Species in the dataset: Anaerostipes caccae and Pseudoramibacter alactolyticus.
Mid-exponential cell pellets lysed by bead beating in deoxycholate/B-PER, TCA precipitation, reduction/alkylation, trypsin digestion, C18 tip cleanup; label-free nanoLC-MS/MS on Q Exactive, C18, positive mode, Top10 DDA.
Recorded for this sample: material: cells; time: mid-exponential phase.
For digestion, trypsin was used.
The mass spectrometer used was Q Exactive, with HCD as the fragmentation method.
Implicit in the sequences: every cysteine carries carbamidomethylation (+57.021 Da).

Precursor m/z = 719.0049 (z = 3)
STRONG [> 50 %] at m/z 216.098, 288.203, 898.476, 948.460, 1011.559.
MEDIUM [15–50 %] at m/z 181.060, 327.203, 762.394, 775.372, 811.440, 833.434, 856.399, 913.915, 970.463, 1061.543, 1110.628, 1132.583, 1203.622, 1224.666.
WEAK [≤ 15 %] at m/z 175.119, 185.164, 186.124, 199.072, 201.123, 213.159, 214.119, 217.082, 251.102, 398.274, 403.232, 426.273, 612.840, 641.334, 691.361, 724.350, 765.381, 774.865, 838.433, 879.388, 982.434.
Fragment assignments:
b2	216.098
y8	948.460
y2	288.203
y9	1061.543
y10	1132.583
y16++	913.915
y7	833.434
y11	1203.622
y17++	970.463
y6	762.394
y15++	856.399
y5	691.361
y1	175.119
b2-NH3	199.072
y3	403.232
y13++	724.350
internal-TD	217.082
b18-NH3++	982.434
y14++	774.865
Interpretation: SQIDYTDEAAIDAACKDIR
Probability correct: 0.99
PTMs: only the fixed ones
Molecular formula: C89H143N25O35S
Theoretical neutral mass: 2153.9899 Da
Mass error: +1.4 ppm
Bonds covered: 15 of 18
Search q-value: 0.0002
Source protein: Cytidylate kinase (cmk, B0MJ42)
Location: 46-64
Species: Anaerostipes caccae
Neutral mass: 2153.993 Da
Order not fixed by the main ion series: S1-Q2, D7-E8, C15-K16
Another precursor seems to contribute: VLNVLSGIAQSAHK, 2+, precursor 718.92. Ions: b2 213.159, b3 327.203, b4 426.273, y6 641.334, y8 811.440, y9 898.476, y10 1011.559, y11 1110.628, y12 1224.666